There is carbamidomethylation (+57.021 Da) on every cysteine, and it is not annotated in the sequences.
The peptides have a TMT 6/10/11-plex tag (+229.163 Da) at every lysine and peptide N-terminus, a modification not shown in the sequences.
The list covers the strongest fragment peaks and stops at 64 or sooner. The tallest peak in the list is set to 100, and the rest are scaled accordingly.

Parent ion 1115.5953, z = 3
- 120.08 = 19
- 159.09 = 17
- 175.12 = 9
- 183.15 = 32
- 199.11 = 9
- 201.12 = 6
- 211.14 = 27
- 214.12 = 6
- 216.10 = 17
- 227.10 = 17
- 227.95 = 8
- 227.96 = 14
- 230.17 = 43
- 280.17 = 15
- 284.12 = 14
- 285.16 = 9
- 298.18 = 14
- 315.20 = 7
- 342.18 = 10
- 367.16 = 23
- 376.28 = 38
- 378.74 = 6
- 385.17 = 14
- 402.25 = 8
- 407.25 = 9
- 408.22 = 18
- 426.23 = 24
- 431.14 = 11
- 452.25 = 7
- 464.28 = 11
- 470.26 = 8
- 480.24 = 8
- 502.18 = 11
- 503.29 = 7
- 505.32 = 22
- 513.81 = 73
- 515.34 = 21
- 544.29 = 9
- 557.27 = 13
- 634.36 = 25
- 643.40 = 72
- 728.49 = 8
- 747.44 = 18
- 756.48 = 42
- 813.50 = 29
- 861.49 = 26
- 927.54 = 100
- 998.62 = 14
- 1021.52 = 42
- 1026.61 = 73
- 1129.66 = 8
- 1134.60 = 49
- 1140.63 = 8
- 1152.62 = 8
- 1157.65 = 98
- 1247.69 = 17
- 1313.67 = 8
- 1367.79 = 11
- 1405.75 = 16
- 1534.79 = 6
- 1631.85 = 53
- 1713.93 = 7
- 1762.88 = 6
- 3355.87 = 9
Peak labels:
376.28: y1
505.32: y2
634.36: y3
747.44: y4
861.49: y5
1021.52: y6
1134.60: y7
1247.69: y8
1405.75: y10
1534.79: y11
1631.85: y12
1762.88: y13
402.25: b2
515.34: b3
643.40: b4
756.48: b5
813.50: b6
927.54: b7
1026.61: b8
1157.65: b9
1367.79: b11
1713.93: b14
1140.63: b9-NH3
728.49: a5
998.62: a8
1129.66: a9
183.15: PL-CO internal
199.11: PE-CO internal
201.12: LS internal
211.14: PL internal
214.12: NV internal
216.10: SQ internal
227.10: PE internal
280.17: PLS-H2O internal
284.12: PEG internal
285.16: IGN internal
298.18: PLS internal
342.18: MPL internal
385.17: PEGT internal
426.23: PLSQ internal
557.27: PLSQM internal
230.17: whole tag
Candidate sequences:
1. ATLQIGNVMPLSQMPEGTIICNLEEK - 99%
Mods: only the fixed ones
Elemental formula: C139[13C]8H248N34[15N]2O45S3
Mass error: +1.4 ppm
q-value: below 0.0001
Residues whose order the peaks leave open: A1-T2, P10-L11, S12-Q13, G17-T18

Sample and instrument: The sample material stems from Drosophila melanogaster. The sample: material: embryos; time: 18-24 h after egg laying; extract: anti-HA immunoprecipitation; mixed conditions: BRWD3-HA IP and Oregon-R control IP, 3 replicates each. The digesting enzyme was trypsin. Data were collected with HCD fragmentation on Orbitrap Fusion.